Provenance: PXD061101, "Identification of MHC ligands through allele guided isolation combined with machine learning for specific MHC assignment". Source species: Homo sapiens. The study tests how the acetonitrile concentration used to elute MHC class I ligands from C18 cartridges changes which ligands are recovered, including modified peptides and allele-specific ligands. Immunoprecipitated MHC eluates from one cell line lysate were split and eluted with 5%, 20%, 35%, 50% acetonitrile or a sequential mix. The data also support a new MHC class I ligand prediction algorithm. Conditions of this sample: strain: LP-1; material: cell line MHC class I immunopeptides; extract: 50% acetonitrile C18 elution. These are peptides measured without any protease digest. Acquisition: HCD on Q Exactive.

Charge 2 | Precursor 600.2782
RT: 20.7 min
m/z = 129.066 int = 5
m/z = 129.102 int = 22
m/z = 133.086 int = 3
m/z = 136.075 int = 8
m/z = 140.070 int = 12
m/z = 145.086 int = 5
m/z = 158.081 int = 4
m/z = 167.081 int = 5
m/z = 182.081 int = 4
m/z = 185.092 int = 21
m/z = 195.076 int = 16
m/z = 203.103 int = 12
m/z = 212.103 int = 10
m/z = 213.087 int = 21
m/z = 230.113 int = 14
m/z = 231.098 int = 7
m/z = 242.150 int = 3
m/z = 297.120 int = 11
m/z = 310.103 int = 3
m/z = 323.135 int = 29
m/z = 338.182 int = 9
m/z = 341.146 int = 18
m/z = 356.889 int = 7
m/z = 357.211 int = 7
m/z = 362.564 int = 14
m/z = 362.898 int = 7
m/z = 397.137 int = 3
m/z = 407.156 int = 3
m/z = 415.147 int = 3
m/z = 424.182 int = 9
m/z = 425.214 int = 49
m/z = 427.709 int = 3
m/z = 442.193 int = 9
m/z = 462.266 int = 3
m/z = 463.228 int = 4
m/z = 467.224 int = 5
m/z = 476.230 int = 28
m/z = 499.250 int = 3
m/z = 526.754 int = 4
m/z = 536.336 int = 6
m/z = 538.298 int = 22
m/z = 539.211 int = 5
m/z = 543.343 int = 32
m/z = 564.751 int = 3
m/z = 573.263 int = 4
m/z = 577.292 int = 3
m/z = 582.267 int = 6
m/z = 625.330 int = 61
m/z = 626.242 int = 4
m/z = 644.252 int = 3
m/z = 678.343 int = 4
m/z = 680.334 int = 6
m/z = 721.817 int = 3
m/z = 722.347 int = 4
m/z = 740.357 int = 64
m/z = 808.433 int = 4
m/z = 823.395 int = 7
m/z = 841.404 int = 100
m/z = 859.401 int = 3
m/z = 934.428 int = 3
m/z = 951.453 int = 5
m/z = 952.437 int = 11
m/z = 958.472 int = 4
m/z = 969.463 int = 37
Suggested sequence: ETQTDSISRY
ID confidence: near certain, 99%
Modifications: none; Calculated mass: 1198.5466 Da; Matched intensity: 63%; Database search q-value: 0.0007; Taxon: Homo sapiens; Measured neutral mass: 1198.542 Da
Assignments:
y(1) 182.081
y(2) 338.182
y(3) 425.214
y(4) 538.298
y(5) 625.330
y(6) 740.357
y(7) 841.404
y(8) 969.463
b(2) 231.098
y(6)-H2O 722.347
y(7)-H2O 823.395
y(8)-H2O 951.453
y(8)-NH3 952.437
y(8)-H2O++ 476.230
y(9)-H2O++ 526.754
b(2)-H2O 213.087
b(3)-H2O 341.146
b(4)-H2O 442.193
b(6)-H2O 644.252
a(2) 203.103
internal-TQ-H2O 212.103
internal-TQ 230.113
imm. Y 136.075